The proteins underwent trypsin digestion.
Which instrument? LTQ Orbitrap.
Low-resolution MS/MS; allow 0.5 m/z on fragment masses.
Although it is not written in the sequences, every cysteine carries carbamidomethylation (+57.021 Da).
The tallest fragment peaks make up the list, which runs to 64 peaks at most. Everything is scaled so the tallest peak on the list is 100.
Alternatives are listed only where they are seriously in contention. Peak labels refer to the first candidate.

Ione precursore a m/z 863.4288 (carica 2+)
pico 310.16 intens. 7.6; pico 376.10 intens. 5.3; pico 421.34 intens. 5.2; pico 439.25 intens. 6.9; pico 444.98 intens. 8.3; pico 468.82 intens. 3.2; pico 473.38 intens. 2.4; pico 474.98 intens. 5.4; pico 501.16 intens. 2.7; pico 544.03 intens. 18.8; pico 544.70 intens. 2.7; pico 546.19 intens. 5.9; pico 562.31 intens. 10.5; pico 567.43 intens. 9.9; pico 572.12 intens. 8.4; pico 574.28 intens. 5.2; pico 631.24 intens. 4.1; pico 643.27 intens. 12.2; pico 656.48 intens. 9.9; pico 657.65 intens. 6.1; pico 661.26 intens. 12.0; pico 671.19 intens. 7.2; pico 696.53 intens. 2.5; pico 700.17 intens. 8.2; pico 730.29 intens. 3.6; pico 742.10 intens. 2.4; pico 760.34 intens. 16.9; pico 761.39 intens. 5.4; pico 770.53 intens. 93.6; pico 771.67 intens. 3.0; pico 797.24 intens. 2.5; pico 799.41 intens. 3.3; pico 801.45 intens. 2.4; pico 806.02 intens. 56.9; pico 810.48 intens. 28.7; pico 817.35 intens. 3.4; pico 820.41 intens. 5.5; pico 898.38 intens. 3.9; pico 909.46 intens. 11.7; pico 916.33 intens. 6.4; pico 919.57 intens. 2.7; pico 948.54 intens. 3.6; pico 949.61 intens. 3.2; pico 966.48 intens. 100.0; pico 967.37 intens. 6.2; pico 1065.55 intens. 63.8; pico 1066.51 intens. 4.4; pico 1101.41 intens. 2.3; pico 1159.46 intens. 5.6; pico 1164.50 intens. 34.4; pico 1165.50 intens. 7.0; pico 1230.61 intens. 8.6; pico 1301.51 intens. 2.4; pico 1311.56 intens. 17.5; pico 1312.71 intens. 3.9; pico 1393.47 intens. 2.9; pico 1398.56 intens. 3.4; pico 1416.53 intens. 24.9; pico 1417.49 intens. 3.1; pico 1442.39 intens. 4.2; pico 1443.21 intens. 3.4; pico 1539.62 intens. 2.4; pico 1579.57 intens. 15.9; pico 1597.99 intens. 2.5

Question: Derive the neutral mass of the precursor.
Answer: By the relation M = (m/z − 1.00728) × 2, M is 1724.843 Da.

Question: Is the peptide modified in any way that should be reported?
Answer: No, none to report.

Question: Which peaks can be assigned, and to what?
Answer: 310.16 (y2+ +YK); 439.25 (y3+ +E); 567.43 (y4+ +K); 696.53 (y5+ +E); 810.48 (y6+ +N); 909.46 (y7+ +V); 966.48 (y8+ +G); 1065.55 (y9+ +V); 1164.50 (y10+ +V); 1311.56 (y11+ +F); 656.48 (y11++); 770.53 (y13++ +PM); 806.02 (y14++ +A); 562.31 (b5+); 661.26 (b6+ +V); 760.34 (b7+ +V); 817.35 (b8+ +G); 916.33 (b9+ +V); 1159.46 (b11+ +NE); 1416.53 (b13+ +KE); 1579.57 (b14+ +Y); 421.34 (y3-H2O+); 948.54 (y8-H2O+); 544.03 (b5-H2O+); 643.27 (b6-H2O+); 799.41 (b8-H2O+); 898.38 (b9-H2O+); 1398.56 (b13-H2O+); 761.39 (b7+ isotope); 967.37 (y8+ isotope); 1066.51 (y9+ isotope); 1165.50 (y10+ isotope); 1312.71 (y11+ isotope); 1417.49 (b13+ isotope)

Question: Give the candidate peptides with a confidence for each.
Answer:
#1 DAPMFVVGVNEKEYK - 0.99

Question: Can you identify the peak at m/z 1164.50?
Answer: The ion y10+ accounts for m/z 1164.50: the last 10 residues (VVGVNEKEYK), charge 1+.

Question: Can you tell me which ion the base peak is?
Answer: m/z 966.48 is identified as y8+, representing the last 8 residues (GVNEKEYK), charge 1+.

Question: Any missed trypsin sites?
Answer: Cleavage was missed after K12, for a total of 1.